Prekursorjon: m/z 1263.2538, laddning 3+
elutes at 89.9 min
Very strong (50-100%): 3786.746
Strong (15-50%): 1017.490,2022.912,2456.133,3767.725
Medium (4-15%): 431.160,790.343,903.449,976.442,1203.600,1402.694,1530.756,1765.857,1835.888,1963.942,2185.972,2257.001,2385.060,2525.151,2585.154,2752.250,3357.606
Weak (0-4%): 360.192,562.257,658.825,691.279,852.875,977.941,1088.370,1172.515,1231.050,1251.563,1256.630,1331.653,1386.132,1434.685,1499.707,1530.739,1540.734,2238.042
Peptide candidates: {"QMATPYVEEYKDQLQQAYAQAQSVNSDDLNALR": "90%"}
Molecular formula: C162H251N45O58S
Theoretical neutral mass: 3786.7795 Da
Intensity explained: 22%
Bond coverage: 9 of 32
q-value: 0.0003
From protein: Apolipoprotein A-Ib (apoa1b, A0A8C9ZIM2)
Position in protein: 201-233
Ion assignments: y8+ (903.449), y9+ (1017.490), y11+ (1203.600), y12+ (1331.653), y13+ (1402.694), y14+ (1530.756), y17+ (1835.888), y18+ (1963.942), y25++ (1434.685), b22+ (2585.154), b24++ (1386.132), int(PYV) (360.192)

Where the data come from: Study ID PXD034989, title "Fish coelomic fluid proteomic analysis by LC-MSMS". Proteins were cut into peptides with trypsin. What were the spectra measured on? timsTOF Pro.